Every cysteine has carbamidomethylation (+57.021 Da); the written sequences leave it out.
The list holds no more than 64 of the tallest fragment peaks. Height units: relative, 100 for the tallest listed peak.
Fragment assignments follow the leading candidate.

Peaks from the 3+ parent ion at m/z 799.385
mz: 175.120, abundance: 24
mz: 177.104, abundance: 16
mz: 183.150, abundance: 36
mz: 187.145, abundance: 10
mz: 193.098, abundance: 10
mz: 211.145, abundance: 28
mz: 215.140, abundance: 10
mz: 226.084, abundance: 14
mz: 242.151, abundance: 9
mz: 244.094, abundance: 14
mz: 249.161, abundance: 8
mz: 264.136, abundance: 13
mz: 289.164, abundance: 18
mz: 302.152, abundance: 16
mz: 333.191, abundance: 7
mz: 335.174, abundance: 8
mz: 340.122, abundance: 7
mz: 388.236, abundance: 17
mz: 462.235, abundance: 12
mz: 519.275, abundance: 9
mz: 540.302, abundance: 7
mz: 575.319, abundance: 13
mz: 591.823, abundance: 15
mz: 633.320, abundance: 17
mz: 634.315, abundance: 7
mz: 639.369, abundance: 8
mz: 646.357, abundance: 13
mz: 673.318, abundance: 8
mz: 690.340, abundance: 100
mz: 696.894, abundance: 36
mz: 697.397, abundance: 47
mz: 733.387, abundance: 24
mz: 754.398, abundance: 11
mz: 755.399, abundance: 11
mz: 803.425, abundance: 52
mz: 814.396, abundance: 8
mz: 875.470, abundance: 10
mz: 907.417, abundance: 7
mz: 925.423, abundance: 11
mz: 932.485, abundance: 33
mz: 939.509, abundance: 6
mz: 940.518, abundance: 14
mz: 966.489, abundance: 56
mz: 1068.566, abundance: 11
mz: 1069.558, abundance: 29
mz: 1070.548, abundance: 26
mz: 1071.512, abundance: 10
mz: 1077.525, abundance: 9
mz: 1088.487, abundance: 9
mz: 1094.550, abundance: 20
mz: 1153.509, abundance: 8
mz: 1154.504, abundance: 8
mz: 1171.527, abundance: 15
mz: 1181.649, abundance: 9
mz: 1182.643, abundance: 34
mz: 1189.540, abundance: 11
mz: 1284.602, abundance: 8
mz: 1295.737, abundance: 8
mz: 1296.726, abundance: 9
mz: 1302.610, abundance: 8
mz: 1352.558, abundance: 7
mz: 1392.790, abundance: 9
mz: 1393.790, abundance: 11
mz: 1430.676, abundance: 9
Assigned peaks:
- y1+, 175.120
- internal TL-CO, 187.145
- internal TL, 215.140
- b2-H2O+, 226.084
- internal LQ, 242.151
- b2+, 244.094
- y3+, 289.164
- y4+, 388.236
- y5+, 519.275
- y6+, 633.320
- y7-NH3+, 673.318
- y7+, 690.340
- y8+, 803.425
- b8-H2O+, 907.417
- b8+, 925.423
- y9+, 966.489
- y10-NH3+, 1077.525
- b9+, 1088.487
- y10+, 1094.550
- b10-H2O+, 1171.527
- b10+, 1189.540
- b11-H2O+, 1284.602
- b11+, 1302.610
- b12+, 1430.676
Best hit: ENNPYGHLYTLQYLGNMVGGR (prob. 0.90)
Calculated monoisotopic mass: 2395.1379 Da
Backbone bonds with an ion: 13 of 20
Stretches of unproven order: E1-N2, N3-L8
Probably co-isolated: GYGDYGYAGLGYDIGAASALEASR [z=3] - y3+ 333.191, y4+ 462.235, y5+ 575.319, y6+ 646.357, y7+ 733.387, y9+ 875.470, y10+ 932.485, b13+ 1352.558

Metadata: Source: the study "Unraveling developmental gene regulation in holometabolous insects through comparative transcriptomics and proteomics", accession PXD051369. Sample: Bombyx mori. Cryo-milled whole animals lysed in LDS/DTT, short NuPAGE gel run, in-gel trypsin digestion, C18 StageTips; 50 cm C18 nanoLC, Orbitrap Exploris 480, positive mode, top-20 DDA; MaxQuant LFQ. The sample: material: whole animal; time: egg, freshly laid (white); stage: egg. The proteins were cleaved with trypsin. These are HCD spectra acquired on Orbitrap Exploris 480.